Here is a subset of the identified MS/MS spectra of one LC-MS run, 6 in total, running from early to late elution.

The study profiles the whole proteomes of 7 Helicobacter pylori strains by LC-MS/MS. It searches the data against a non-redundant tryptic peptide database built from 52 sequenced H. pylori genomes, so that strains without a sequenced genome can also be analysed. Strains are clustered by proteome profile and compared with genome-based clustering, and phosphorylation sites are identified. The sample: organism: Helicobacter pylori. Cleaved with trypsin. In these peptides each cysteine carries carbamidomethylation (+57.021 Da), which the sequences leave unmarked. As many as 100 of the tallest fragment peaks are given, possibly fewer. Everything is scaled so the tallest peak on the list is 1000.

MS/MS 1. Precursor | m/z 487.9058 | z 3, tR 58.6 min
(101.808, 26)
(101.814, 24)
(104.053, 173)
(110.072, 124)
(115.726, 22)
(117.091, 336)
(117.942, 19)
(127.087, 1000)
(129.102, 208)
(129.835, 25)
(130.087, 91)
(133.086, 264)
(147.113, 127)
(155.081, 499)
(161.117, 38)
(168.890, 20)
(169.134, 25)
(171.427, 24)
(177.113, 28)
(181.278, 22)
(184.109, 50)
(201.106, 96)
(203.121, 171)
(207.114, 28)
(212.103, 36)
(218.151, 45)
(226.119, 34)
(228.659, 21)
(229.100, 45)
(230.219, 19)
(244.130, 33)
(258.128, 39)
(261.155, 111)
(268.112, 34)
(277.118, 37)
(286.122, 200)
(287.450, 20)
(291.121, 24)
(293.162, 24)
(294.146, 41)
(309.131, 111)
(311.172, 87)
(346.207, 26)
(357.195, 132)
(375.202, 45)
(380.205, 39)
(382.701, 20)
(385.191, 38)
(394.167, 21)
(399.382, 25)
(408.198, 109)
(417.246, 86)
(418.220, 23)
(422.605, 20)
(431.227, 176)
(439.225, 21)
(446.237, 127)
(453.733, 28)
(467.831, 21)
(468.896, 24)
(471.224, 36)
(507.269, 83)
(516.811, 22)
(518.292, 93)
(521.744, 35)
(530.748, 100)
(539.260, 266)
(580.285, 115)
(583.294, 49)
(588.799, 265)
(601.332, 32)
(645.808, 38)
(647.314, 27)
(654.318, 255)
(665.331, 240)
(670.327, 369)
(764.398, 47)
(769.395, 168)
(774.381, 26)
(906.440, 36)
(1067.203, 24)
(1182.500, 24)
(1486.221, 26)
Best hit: GPMVGNHVSHANNK
Confidence: 99%
Precursor mass error: +0.9 ppm
Precursor neutral mass: 1460.696 Da
Peaks accounted for: 104.053 [imm(M)]; 110.072 [imm(H)]; 127.087 [a2]; 129.102 [y1-H2O]; 130.087 [y1-NH3]; 147.113 [y1]; 155.081 [b2]; 201.106 [internal-PM-CO]; 229.100 [internal-PM]; 244.130 [y2-NH3]; 258.128 [a3]; 261.155 [y2]; 268.112 [b3-H2O]; 286.122 [b3]; 309.131 [internal-GNH]; 357.195 [a4]; 375.202 [y3]; 385.191 [b4]; 408.198 [internal-VGNH]; 446.237 [y4]; 453.733 [y8++]; 468.896 [y13+++]; 530.748 [y10-NH3++]; 539.260 [y10++]; 580.285 [y11-NH3++]; 583.294 [y5]; 588.799 [y11++]; 645.808 [y12-NH3++]; 654.318 [y12++]; 670.327 [y6]; 769.395 [y7]; 774.381 [b8-H2O]

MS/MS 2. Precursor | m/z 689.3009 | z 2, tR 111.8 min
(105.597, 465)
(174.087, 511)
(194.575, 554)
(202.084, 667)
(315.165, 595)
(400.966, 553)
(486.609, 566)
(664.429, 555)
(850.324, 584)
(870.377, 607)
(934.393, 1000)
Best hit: NSLEM(+15.99)DAENNPK
Confidence: 90%
Precursor mass error: -0.4 ppm
Precursor neutral mass: 1376.587 Da
Peaks accounted for: 174.087 [a2]; 202.084 [b2]; 315.165 [b3]; 934.393 [y8]

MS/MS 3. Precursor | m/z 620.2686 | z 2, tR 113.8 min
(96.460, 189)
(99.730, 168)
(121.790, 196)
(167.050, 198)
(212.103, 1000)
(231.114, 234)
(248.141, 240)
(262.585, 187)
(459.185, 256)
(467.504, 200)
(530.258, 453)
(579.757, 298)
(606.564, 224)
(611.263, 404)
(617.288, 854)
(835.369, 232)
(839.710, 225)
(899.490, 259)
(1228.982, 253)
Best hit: QFEAM(+15.99)SPEER
Confidence: 90%
Precursor mass error: -0.9 ppm
Precursor neutral mass: 1238.523 Da
Peaks accounted for: 248.141 [a2]; 459.185 [b4-NH3]; 530.258 [y4]; 611.263 [parent-H2O++]; 617.288 [y5]; 835.369 [y7]

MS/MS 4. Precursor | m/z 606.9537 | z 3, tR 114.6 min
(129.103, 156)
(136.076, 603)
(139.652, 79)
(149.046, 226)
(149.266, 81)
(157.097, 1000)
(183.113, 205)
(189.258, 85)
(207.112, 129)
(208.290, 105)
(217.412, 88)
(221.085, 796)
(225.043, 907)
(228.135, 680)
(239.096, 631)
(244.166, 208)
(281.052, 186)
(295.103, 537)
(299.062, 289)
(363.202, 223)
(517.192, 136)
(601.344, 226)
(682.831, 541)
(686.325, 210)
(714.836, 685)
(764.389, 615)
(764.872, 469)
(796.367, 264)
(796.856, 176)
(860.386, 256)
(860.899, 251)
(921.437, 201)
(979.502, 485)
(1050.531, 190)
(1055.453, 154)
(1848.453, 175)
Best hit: VGAYGSSM(+15.99)ASQYNSRPK
Confidence: 99%
Precursor mass error: +1.4 ppm
Precursor neutral mass: 1817.839 Da
Peaks accounted for: 129.103 [a2]; 136.076 [imm(Y)]; 157.097 [b2]; 228.135 [b3]; 244.166 [y2]; 601.344 [y5]; 682.831 [y13-CH4SO++]; 686.325 [y12++]; 714.836 [y13++]; 796.367 [y14++]; 860.386 [y16++]; 979.502 [y8]; 1050.531 [y9]; 1055.453 [b11]

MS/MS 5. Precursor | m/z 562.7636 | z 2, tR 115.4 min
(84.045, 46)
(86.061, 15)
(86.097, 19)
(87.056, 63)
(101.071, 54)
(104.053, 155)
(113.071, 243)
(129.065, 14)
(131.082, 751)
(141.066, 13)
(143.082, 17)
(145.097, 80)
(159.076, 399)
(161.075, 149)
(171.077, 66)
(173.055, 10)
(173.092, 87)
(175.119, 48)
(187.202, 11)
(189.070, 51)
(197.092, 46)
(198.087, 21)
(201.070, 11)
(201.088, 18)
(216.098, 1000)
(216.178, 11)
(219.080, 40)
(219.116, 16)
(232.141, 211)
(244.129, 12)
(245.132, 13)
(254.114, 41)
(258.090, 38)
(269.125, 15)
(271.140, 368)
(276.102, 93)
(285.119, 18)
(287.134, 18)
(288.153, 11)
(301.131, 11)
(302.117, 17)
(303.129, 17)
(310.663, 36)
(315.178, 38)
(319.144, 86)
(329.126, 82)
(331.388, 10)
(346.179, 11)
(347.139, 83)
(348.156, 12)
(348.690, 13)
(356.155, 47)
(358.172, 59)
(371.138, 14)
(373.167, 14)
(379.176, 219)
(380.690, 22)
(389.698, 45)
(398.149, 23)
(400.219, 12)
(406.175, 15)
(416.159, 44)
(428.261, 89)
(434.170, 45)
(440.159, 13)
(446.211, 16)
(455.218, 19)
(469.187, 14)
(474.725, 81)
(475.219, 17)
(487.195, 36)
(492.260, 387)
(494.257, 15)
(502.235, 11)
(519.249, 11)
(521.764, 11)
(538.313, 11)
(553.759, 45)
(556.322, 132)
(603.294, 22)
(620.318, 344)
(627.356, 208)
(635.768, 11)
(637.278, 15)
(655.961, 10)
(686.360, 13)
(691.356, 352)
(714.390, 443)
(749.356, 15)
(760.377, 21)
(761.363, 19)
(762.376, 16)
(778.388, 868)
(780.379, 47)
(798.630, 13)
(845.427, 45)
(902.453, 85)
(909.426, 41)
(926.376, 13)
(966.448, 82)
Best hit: SAGMSAQIM(+15.99)GR
Confidence: 99%
Precursor mass error: +1.1 ppm
Precursor neutral mass: 1123.513 Da
Peaks accounted for: 84.045 [imm(Q-NH3)]; 86.097 [imm(L/I)]; 101.071 [imm(Q)]; 104.053 [imm(M)]; 129.065 [internal-AG]; 131.082 [a2]; 141.066 [b2-H2O]; 159.076 [b2]; 161.075 [internal-GM-CO]; 175.119 [y1]; 189.070 [internal-GM]; 198.087 [b3-H2O]; 201.070 [internal-MS-H2O]; 216.098 [b3]; 219.080 [internal-MS]; 232.141 [y2]; 258.090 [internal-GMS-H2O]; 269.125 [internal-SAQ-H2O]; 276.102 [internal-GMS]; 287.134 [internal-SAQ]; 310.663 [y5++]; 315.178 [y3-CH4SO]; 319.144 [a4]; 329.126 [b4-H2O]; 346.179 [y6++]; 347.139 [b4]; 379.176 [y3]; 380.690 [y7-H2O++]; 389.698 [y7++]; 400.219 [internal-SAQI]; 406.175 [a5]; 416.159 [b5-H2O]; 428.261 [y4-CH4SO]; 434.170 [b5]; 446.211 [y8-H2O++]; 455.218 [y8++]; 474.725 [y9-H2O++]; 475.219 [y9-NH3++]; 487.195 [b6-H2O]; 492.260 [y4]; 519.249 [y10++]; 553.759 [parent-H2O++]; 556.322 [y5-CH4SO]; 603.294 [y5-NH3]; 620.318 [y5]; 627.356 [y6-CH4SO]; 691.356 [y6]; 714.390 [y7-CH4SO]; 760.377 [y7-H2O]; 761.363 [y7-NH3]; 778.388 [y7]; 845.427 [y8-CH4SO]; 902.453 [y9-CH4SO]; 909.426 [y8]; 966.448 [y9]

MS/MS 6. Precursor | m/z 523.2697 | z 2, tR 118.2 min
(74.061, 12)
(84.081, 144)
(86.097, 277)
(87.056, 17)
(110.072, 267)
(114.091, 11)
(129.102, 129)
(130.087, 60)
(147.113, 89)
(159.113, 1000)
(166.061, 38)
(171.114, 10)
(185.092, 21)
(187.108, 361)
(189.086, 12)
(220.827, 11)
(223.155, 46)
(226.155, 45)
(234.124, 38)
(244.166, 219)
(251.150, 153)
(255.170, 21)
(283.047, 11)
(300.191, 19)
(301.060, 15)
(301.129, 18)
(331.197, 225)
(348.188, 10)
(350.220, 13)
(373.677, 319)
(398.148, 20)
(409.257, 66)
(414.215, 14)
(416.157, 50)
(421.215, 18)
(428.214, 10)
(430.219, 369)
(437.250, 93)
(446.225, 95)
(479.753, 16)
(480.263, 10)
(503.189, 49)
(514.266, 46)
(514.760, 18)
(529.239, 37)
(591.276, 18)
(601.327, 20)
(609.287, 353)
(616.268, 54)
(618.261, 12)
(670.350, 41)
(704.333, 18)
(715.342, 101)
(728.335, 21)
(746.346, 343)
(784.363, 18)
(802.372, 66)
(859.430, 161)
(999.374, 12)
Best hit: SVLHYDSPK
Confidence: 99%
Precursor mass error: +0.8 ppm
Precursor neutral mass: 1044.525 Da
Peaks accounted for: 84.081 [imm(K-NH3)]; 86.097 [imm(L/I)]; 110.072 [imm(H)]; 129.102 [y1-H2O]; 130.087 [y1-NH3]; 147.113 [y1]; 159.113 [a2]; 185.092 [internal-SP]; 187.108 [b2]; 223.155 [internal-LH-CO]; 226.155 [y2-H2O]; 244.166 [y2]; 251.150 [internal-LH]; 300.191 [b3]; 301.129 [internal-HY]; 331.197 [y3]; 350.220 [internal-VLH]; 373.677 [y6++]; 409.257 [a4]; 414.215 [internal-LHY]; 416.157 [internal-HYD]; 421.215 [y7-H2O++]; 428.214 [y4-H2O]; 430.219 [y7++]; 437.250 [b4]; 446.225 [y4]; 479.753 [y8++]; 503.189 [internal-HYDS]; 514.266 [parent-H2O++]; 514.760 [parent-NH3++]; 529.239 [internal-LHYD]; 591.276 [y5-H2O]; 609.287 [y5]; 715.342 [b6]; 728.335 [y6-H2O]; 746.346 [y6]; 784.363 [b7-H2O]; 802.372 [b7]; 859.430 [y7]